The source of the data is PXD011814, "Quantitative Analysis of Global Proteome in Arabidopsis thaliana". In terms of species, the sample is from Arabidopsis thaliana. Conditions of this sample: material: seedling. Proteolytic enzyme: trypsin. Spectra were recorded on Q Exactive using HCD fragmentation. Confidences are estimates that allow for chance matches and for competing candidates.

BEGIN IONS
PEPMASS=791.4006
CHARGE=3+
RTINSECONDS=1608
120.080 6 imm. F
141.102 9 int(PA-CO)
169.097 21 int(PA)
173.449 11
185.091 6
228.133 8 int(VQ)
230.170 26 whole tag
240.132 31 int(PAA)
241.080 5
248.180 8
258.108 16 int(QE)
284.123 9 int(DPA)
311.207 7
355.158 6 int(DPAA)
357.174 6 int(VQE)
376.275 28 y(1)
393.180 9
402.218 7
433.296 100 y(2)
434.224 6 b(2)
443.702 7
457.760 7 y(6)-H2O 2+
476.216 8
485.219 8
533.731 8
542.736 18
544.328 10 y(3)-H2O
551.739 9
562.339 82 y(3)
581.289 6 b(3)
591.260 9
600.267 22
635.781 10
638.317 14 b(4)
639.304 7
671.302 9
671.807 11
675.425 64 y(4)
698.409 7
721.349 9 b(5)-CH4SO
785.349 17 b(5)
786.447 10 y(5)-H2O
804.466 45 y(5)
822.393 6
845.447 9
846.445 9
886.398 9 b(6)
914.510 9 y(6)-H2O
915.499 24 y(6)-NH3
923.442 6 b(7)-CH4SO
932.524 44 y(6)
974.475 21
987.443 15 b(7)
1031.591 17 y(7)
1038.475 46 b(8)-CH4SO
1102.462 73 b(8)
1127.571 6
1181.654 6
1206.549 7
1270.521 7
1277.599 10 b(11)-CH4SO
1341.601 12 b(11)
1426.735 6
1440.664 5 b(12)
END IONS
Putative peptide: [TMT6plex]-GM[Oxidation]FGM[Oxidation]TTDPAAVQELEGK[TMT6plex]
Confidence: 0.99
Could also be: none
Elemental formula: C96[13C]8H168N22[15N]2O34S2
Monoisotopic mass: 2371.1805 Da
Precursor mass error: -0.2 ppm
Matched intensity: 75%
Backbone bonds with an ion: 14 of 17
Precursor neutral mass: 2371.180 Da
Order not shown by the fragments: G1-M2, P9-A11